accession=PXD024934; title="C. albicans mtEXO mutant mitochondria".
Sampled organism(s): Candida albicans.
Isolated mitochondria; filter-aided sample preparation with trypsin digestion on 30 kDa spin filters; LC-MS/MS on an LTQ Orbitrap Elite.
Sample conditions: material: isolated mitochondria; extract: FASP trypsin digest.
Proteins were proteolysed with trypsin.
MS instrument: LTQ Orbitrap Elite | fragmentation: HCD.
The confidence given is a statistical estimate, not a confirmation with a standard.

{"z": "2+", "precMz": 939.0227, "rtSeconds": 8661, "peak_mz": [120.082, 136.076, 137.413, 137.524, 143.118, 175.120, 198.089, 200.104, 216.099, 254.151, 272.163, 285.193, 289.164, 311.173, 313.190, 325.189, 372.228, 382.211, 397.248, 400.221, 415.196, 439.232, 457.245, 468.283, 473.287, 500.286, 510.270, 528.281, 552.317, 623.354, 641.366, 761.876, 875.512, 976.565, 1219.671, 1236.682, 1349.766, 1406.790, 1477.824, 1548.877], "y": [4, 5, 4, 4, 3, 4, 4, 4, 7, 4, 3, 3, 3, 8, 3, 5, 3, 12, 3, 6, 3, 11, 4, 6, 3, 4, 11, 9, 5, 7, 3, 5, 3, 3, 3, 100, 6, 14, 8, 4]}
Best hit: GASLAAGIPYTAAFLAINR [99%]
Formula: C86H137N23O24
Precursor error: +5.4 ppm
Matched intensity: 81%
Protein match: acetyl-CoA C-acyltransferase (POT1, A0A1D8PRL6)
Measured neutral mass: 1876.031 Da
Ions assigned: y1 175.12 | y2 289.16 | y4 473.29 | y8 875.51 | y9 976.57 | y11 1236.68 | y12 1349.77 | y13 1406.79 | y14 1477.82 | y15 1548.88 | b3 216.10 | b5 400.22 | b7 528.28 | b8 641.37 | b3-H2O 198.09 | b4-H2O 311.17 | b5-H2O 382.21 | b7-H2O 510.27 | b8-H2O 623.35 | a5 372.23 | a7 500.29 | int AAG 200.10 | int ASL-H2O 254.15 | int ASL 272.16 | int LAAG 313.19 | imm F 120.08 | imm Y 136.08